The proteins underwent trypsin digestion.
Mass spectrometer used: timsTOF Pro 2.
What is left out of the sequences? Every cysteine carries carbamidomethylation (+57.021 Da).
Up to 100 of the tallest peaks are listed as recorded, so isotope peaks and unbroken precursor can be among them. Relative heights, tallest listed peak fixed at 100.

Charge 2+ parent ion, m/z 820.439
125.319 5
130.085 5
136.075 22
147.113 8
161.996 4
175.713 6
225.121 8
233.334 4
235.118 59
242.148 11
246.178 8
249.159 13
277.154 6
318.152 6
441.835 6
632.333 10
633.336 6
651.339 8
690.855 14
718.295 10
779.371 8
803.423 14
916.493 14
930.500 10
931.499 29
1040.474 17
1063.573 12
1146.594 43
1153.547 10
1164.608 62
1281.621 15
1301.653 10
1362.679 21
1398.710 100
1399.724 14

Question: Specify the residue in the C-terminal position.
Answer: Lysine (K).

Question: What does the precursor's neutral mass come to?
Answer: 1638.863 Da, calculated as (m/z − 1.00728) × 2.

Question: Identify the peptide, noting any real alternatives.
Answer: IQPHTFIEGEEIVK (99%)

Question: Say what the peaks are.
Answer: 130.09 = y1-NH3; 147.11 = y1; 225.12 = b2-NH3; 235.12 = int PH; 242.15 = b2; 246.18 = y2; 651.34 = y11^2; 690.86 = y12-H2O^2; 803.42 = y7; 916.49 = y8; 1063.57 = y9; 1146.59 = y10-H2O; 1164.61 = y10; 1281.62 = b11; 1301.65 = y11; 1398.71 = y12; 1399.72 = y12 M+1